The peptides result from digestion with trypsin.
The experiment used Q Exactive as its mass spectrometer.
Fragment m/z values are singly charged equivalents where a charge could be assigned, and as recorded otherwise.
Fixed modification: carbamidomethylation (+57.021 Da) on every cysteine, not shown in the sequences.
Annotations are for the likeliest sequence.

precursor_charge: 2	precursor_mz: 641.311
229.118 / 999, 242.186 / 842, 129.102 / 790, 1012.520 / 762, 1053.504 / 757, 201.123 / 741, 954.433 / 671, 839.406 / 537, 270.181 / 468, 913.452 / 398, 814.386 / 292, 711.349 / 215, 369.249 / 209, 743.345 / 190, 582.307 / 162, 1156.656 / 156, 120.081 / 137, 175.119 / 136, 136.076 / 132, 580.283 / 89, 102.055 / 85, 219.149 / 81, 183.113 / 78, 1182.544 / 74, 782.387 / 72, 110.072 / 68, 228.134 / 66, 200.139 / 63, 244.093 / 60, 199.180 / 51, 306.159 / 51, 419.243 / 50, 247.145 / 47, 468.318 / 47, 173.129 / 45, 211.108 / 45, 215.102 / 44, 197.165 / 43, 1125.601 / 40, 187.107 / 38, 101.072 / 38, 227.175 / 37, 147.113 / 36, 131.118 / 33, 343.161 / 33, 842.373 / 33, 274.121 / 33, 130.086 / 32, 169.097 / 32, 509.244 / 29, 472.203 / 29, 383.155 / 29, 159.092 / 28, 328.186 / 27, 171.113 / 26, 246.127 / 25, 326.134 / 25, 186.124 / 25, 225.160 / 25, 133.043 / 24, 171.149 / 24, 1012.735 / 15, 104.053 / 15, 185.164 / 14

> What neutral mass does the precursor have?
With 1.00728 as the proton mass, (m/z − 1.00728) × 2 = 1280.607 Da.

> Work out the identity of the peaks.
229.12 b2, 1053.50 y9, 201.12 a2, 954.43 y8, 839.41 y7, 711.35 y5, 582.31 y4, 175.12 y1, 136.08 Imm-Y, 102.06 Imm-E, 1182.54 y10, 782.39 y6, 244.09 int. DGA, 306.16 y2, 419.24 y3, 211.11 b2-H2O, 215.10 int. VD, 187.11 int. VD-CO, 343.16 int. VDGA, 328.19 b3, 104.05 Imm-M

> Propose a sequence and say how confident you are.
VEVDGAEYLMR
Confidence: almost certain

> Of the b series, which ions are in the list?
b2 and b3.

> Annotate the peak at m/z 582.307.
The peak at m/z 582.307 is the ion y4, which here means the last 4 residues (YLMR), charge 1+.